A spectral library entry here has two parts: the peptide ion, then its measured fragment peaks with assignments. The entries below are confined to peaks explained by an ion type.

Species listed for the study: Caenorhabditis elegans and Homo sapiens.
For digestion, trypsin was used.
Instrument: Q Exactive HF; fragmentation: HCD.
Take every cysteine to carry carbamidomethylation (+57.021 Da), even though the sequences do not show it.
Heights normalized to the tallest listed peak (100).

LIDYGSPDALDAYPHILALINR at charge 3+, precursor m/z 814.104
175.119 7 y1
185.092 3 int. SP
199.181 75 a2
213.087 16 int. PD
221.092 4 int. YG
227.175 25 b2
229.118 6 int. ID
235.120 10 int. PH
251.103 23 int. DY-CO
279.098 16 int. DY
284.124 24 int. PDA
289.161 6 y2
300.156 5 int. DAL
308.124 4 int. YGS
336.119 16 int. DYG
342.202 34 b3
348.203 3 int. PHI
397.211 7 int. PDAL
402.246 8 y3
423.151 6 int. DYGS
449.204 4 int. IDYG
475.301 6 y8^2
512.235 17 int. PDALD
515.331 8 y4
523.828 15 y9^2
583.273 8 int. PDALDA
586.369 15 y5
640.875 3 y11^2
698.388 5 y12^2
699.453 25 y6
754.935 3 y13^2
790.451 5 y14^2
896.492 13 y16^2
949.594 9 y8
968.524 3 y18^2
1029.630 4 y9-NH3
1046.648 100 y9
1209.711 21 y10
1280.748 18 y11
1395.773 23 y12
1508.855 9 y13
1579.889 3 y14
1791.977 5 y16
Chance of being right: 0.99

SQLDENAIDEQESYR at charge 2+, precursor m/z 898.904
136.076 17 Y immonium
158.092 6 y1-NH3
175.119 28 y1
186.089 9 int. NA
188.103 7 a2
199.072 14 b2-NH3
201.124 8 int. LD-CO
216.098 100 b2
227.067 6 int. DE-H2O
229.119 8 int. LD
244.093 8 int. EN
245.077 10 int. DE
425.216 11 y3
426.201 9 b4-H2O
444.206 14 b4
554.254 11 y4
670.279 6 b6-NH3
682.315 15 y5
740.329 7 b7-H2O
793.344 8 y6-H2O
811.363 30 y6
926.383 53 y7
1039.468 39 y8
1110.502 25 y9
1224.554 34 y10
1336.543 8 y11-NH3
1353.598 19 y11
1354.575 8 b12-H2O
1451.609 7 y12-NH3
1468.638 36 y12
1581.680 24 y13
Chance of being right: 0.99

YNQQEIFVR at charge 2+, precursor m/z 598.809
84.045 15 E-H2O immonium
86.097 57 L/I immonium
87.056 7 N immonium
101.071 20 Q immonium
102.056 12 E immonium
120.081 27 F immonium
136.076 100 Y immonium
175.119 47 y1
250.118 6 a2
261.087 12 b2-NH3
274.187 9 y2
278.114 15 b2
389.146 8 b3-NH3
421.256 30 y3
451.248 19 y7-H2O^2
534.340 18 y4
663.384 27 y5
791.443 27 y6
919.502 20 y7
Chance of being right: 0.99